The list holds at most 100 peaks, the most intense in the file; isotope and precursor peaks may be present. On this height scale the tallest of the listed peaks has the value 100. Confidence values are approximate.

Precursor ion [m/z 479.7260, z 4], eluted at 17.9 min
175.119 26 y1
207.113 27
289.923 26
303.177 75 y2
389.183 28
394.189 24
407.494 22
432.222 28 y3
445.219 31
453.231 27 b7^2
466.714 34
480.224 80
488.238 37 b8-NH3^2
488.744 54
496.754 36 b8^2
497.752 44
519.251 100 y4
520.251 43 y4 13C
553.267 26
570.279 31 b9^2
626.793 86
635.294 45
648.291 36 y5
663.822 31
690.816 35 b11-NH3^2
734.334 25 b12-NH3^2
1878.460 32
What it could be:
1. KRPQEEHSFEESEQR (confident)
Modified residues: none
Chemical formula: C79H122N26O30
Calculated mass: 1914.8820 Da
Explained intensity: 46%
Bonds covered: 8 of 14
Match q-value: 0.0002
Protein match: Large ribosomal subunit protein mL40 (Mrpl40, G3HEN4)
Organism: Cricetulus griseus
Measured neutral mass: 1914.875 Da
Residues the ladder does not order: K1-H7

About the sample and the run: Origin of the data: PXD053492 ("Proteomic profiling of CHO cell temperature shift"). The sample analysed here came from Cricetulus griseus. The sample: strain: CHO-K1 (monoclonal antibody producing); material: cells; medium: SFM-II; treatment: 37 °C (no shift). The protease here was trypsin. Mass spectrometer: Orbitrap Eclipse. Fragmentation method: HCD.